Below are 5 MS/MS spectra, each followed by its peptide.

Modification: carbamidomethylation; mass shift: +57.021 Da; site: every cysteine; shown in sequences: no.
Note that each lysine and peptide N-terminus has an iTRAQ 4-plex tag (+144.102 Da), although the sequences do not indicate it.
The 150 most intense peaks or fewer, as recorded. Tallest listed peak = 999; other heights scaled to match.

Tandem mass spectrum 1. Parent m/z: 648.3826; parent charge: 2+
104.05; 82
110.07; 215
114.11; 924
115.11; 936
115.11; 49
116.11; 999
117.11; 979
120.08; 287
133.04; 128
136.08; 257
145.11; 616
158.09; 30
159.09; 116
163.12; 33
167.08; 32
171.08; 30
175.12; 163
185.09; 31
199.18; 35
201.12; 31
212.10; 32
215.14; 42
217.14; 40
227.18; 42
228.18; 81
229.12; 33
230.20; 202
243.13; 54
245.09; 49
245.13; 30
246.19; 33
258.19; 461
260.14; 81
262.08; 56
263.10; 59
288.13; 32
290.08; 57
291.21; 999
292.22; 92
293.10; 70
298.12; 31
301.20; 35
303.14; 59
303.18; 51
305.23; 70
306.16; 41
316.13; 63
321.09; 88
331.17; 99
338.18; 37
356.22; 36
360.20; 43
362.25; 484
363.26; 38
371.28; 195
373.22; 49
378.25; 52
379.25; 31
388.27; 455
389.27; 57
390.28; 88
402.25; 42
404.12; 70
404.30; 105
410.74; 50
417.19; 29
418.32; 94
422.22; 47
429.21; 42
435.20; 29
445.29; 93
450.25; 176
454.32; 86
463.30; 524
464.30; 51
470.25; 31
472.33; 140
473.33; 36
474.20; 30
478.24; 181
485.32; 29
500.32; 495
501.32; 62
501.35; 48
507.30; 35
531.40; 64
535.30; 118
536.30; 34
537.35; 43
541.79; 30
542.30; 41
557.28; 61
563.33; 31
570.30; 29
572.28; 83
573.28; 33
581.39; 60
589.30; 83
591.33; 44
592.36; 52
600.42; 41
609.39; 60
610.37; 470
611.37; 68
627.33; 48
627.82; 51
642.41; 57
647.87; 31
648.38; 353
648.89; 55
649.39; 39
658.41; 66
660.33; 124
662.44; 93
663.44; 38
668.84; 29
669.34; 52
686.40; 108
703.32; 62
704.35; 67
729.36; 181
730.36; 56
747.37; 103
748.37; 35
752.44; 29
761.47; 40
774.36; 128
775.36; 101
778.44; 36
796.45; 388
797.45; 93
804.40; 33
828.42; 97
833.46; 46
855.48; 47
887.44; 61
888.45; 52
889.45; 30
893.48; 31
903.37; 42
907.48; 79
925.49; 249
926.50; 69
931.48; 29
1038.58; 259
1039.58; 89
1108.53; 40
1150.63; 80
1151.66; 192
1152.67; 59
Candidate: IIEWFTAK
Estimated probability: 99%
Alternatives: nothing close
Calculated monoisotopic mass: 1294.7529 Da
Matched intensity: 62%
Marked peaks: 291.21 y(1), 116.11 reporter ion, 117.11 reporter ion, 115.11 reporter ion, 114.11 reporter ion, 145.11 whole tag, 463.30 y(3), 500.32 b(3), 362.25 y(2), 610.37 y(4), 258.19 b(1), 796.45 y(5), 648.38 precursor 2+, 120.08 imm. F, 1038.58 y(7), 925.49 y(6), 230.20 a(1), 371.28 b(2), 472.33 a(3), 159.09 imm. W, 686.40 b(4), 445.29 y(3)-H2O, 797.45 y(5) iso1, 292.22 y(1) iso1, 1039.58 y(7) iso1, 907.48 y(6)-H2O, 926.50 y(6) iso1, 611.37 y(4) iso1, 658.41 a(4), 316.13 internal EW, 648.89 precursor 2+ iso1, 243.13 internal IE, 592.36 y(4)-H2O, 464.30 y(3) iso1, 115.11 reporter ion, 833.46 b(5), 429.21 internal IEW, 215.14 internal IE-CO, 649.39 precursor 2+ iso2, 363.26 y(2) iso1, 778.44 y(5)-H2O, 473.33 a(3) iso1, 288.13 internal EW-CO, 298.12 internal EW-H2O, 435.20 internal WFT, 417.19 internal WFT-H2O

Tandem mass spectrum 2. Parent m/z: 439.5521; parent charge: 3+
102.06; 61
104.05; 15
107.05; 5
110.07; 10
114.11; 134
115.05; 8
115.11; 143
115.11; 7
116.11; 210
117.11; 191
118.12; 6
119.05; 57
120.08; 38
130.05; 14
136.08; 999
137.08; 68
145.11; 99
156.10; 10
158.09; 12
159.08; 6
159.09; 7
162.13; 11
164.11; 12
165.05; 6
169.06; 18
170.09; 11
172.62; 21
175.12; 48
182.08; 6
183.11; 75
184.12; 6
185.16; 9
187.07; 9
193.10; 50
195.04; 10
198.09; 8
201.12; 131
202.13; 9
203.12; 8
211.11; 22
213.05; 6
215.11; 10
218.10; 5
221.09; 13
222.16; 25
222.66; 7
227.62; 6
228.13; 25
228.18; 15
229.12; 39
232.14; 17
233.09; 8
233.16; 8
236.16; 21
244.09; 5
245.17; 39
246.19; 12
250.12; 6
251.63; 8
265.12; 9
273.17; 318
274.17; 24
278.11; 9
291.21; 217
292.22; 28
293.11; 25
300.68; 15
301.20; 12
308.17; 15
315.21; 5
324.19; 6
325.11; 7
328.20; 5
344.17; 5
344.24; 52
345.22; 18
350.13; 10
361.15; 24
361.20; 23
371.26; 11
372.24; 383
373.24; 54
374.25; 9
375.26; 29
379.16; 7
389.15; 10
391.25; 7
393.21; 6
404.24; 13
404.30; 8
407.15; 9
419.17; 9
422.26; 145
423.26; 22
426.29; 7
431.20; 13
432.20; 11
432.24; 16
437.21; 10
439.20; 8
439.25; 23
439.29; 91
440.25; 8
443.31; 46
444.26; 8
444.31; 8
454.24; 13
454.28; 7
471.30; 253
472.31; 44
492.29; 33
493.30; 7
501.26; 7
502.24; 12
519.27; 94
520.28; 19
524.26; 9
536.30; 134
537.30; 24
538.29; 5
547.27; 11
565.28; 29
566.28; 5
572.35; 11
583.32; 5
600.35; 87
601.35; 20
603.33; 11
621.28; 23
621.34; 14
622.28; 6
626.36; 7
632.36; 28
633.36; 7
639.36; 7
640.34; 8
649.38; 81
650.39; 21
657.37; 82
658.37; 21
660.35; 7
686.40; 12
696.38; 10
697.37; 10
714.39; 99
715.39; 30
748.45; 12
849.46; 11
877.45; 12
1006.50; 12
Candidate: YEQMEFLGR
Estimated probability: 99%
Alternatives: nothing close
Calculated monoisotopic mass: 1315.6353 Da
Matched intensity: 37%
Marked peaks: 136.08 imm. Y, 116.11 reporter ion, 117.11 reporter ion, 115.11 reporter ion, 114.11 reporter ion, 145.11 whole tag, 137.08 imm. Y iso1, 102.06 imm. E, 175.12 y(1), 120.08 imm. F, 492.29 y(4), 565.28 b(3), 345.22 y(3), 232.14 y(2), 308.17 b(1), 104.05 imm. M, 621.34 y(5), 158.09 y(1)-NH3, 547.27 b(3)-H2O, 603.33 y(5)-H2O, 437.21 b(2), 215.11 y(2)-NH3, 389.15 internal EQM, 493.30 y(4) iso1, 115.11 reporter ion, 118.12 reporter ion iso1, 566.28 b(3) iso1, 328.20 y(3)-NH3

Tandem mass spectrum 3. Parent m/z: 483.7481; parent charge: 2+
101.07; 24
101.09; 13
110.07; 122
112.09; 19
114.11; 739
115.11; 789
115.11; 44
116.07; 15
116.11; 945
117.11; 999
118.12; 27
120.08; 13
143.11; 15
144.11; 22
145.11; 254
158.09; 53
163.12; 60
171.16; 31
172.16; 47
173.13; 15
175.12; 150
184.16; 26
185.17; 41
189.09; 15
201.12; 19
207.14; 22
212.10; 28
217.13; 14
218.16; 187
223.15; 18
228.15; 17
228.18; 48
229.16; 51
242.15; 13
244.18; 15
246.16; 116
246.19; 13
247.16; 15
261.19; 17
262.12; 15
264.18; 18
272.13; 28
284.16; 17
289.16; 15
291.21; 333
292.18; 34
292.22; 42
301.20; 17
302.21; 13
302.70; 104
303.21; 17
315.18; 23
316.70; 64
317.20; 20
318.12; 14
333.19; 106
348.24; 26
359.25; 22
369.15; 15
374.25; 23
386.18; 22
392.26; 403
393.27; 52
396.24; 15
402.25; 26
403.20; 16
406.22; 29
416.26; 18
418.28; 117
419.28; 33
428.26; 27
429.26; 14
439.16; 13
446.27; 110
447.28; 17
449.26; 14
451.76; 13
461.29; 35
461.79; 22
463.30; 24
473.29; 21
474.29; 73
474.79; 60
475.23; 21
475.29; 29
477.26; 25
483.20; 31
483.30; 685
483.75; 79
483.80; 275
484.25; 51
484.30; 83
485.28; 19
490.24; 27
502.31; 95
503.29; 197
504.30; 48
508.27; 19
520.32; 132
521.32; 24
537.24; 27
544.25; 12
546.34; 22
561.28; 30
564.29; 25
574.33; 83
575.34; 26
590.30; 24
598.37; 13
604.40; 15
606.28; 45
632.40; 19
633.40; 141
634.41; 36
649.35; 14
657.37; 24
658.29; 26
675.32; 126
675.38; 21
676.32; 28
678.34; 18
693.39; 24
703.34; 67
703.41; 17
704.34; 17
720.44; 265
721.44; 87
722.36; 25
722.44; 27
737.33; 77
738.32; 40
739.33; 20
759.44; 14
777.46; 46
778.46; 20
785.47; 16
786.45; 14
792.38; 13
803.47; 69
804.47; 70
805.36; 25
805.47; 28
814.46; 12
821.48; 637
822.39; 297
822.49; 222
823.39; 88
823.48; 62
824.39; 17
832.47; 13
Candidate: FNASNNR
Estimated probability: 90%
Alternatives: nothing close
Calculated monoisotopic mass: 965.4801 Da
Matched intensity: 39%
Marked peaks: 117.11 reporter ion, 116.11 reporter ion, 115.11 reporter ion, 114.11 reporter ion, 145.11 whole tag, 175.12 y(1), 675.32 y(6), 483.75 precursor 2+, 158.09 y(1)-NH3, 484.25 precursor 2+ iso1, 115.11 reporter ion, 292.18 b(1), 561.28 y(5), 406.22 b(2), 676.32 y(6) iso1, 272.13 y(2)-NH3, 118.12 reporter ion iso1, 490.24 y(4), 658.29 y(6)-NH3, 564.29 b(4), 477.26 b(3), 386.18 y(3)-NH3, 475.23 precursor-NH3 2+, 112.09 imm. R-NH3, 678.34 b(5), 264.18 a(1), 403.20 y(3), 289.16 y(2), 449.26 a(3), 120.08 imm. F, 792.38 b(6), 544.25 y(5)-NH3

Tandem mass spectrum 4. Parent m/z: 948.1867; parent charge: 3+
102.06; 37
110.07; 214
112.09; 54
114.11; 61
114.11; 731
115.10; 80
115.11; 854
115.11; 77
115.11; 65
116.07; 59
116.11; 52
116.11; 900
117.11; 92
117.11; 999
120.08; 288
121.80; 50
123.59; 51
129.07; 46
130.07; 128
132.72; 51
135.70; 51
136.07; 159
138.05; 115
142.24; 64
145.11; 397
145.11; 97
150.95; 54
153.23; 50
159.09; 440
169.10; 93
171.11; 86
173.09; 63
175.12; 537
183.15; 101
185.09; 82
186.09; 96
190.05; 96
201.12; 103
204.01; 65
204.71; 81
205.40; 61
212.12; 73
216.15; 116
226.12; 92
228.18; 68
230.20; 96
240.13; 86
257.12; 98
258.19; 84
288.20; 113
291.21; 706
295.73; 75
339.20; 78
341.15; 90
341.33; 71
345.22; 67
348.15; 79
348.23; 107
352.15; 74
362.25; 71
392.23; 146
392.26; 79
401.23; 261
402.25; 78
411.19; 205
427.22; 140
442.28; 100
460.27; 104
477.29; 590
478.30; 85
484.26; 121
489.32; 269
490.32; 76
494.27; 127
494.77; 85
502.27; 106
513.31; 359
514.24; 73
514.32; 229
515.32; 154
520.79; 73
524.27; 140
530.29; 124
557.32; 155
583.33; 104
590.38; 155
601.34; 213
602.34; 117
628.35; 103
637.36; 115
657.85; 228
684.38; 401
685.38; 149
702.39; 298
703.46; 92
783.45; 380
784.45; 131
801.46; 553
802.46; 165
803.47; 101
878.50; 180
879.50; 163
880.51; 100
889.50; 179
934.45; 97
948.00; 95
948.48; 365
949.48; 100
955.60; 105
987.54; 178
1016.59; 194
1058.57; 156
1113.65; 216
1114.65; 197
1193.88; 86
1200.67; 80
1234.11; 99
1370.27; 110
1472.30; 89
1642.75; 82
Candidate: AGQTVTVWAANAGVTASPPTDLIWK
Estimated probability: 99%
Alternatives: nothing close
Calculated monoisotopic mass: 2841.5269 Da
Matched intensity: 59%
Marked peaks: 117.11 reporter ion, 116.11 reporter ion, 115.11 reporter ion, 114.11 reporter ion, 291.21 y(1), 477.29 y(2), 801.46 b(7), 159.09 imm. W, 684.38 b(6)-H2O, 145.11 whole tag, 783.45 b(7)-H2O, 702.39 b(6), 401.23 b(3), 1113.65 y(8), 601.34 b(5), 411.19 internal PPTD, 1114.65 y(8) iso1, 1016.59 y(7), 987.54 b(8), 802.46 b(7) iso1, 1058.57 b(9), 557.32 y(8) 2+, 590.38 y(3), 685.38 b(6)-H2O iso1, 524.27 internal PPTDL, 427.22 internal PTDL, 784.45 b(7)-H2O iso1, 484.26 b(4)-H2O, 216.15 b(1), 637.36 internal PPTDLI, 502.27 b(4), 460.27 y(6) 2+, 583.33 b(5)-H2O, 201.12 internal TV, 803.47 b(7) iso2, 257.12 internal AAN, 186.09 internal GQ, 703.46 y(4), 117.11 reporter ion, 478.30 y(2) iso1, 185.09 internal SP, 115.10 reporter ion, 1200.67 y(9), 115.11 reporter ion, 115.11 reporter ion, 173.09 internal TA, 114.11 reporter ion, 116.11 reporter ion, 129.07 internal AG

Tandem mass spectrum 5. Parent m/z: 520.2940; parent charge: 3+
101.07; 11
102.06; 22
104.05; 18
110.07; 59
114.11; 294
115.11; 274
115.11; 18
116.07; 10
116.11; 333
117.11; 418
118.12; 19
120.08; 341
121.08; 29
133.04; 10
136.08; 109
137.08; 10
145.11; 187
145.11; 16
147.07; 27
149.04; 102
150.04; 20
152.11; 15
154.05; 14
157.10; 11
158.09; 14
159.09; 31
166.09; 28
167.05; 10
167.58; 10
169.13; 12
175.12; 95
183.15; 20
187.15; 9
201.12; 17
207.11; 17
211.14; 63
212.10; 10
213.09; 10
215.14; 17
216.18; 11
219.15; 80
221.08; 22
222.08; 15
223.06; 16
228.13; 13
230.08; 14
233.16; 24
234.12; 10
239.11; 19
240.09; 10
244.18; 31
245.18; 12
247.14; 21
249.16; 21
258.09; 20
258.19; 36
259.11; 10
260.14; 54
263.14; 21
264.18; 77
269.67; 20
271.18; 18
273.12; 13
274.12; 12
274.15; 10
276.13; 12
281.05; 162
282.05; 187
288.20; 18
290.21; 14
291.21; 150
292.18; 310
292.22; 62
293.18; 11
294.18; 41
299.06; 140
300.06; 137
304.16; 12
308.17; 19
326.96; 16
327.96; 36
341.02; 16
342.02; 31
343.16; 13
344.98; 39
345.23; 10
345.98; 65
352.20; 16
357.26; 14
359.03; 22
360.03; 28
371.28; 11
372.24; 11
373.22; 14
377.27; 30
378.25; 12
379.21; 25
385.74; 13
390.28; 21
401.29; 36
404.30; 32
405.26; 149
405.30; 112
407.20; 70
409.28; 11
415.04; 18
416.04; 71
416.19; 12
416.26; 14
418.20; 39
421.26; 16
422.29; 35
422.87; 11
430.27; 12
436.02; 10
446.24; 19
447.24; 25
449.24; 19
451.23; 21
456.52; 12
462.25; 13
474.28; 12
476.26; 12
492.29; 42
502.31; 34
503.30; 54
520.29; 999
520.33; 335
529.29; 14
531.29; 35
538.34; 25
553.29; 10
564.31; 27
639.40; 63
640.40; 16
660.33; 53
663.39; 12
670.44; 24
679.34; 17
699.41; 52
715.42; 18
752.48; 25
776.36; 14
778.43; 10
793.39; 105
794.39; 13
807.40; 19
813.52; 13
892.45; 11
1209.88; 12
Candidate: DSALEFLTHLIR
Estimated probability: 99%
Alternatives: nothing close
Calculated monoisotopic mass: 1557.8637 Da
Matched intensity: 33%
Marked peaks: 117.11 reporter ion, 120.08 imm. F, 116.11 reporter ion, 114.11 reporter ion, 115.11 reporter ion, 145.11 whole tag, 175.12 y(1), 639.40 y(5), 110.07 imm. H, 503.30 a(4), 260.14 b(1), 660.33 b(5), 418.20 b(3), 401.29 y(3), 531.29 b(4), 121.08 imm. F iso1, 538.34 y(4), 752.48 y(6), 102.06 imm. E, 269.67 y(4) 2+, 118.12 reporter ion iso1, 807.40 b(6), 288.20 y(2), 115.11 reporter ion, 271.18 y(2)-NH3, 640.40 y(5) iso1, 352.20 internal LTH, 158.09 y(1)-NH3

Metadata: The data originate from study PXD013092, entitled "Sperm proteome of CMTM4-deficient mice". Organism(s): Mus musculus. Experimental condition: material: sperm; itraq mix: Cmtm4 knockout and wild type. Proteolytic enzyme: trypsin. Instrument | Q Exactive.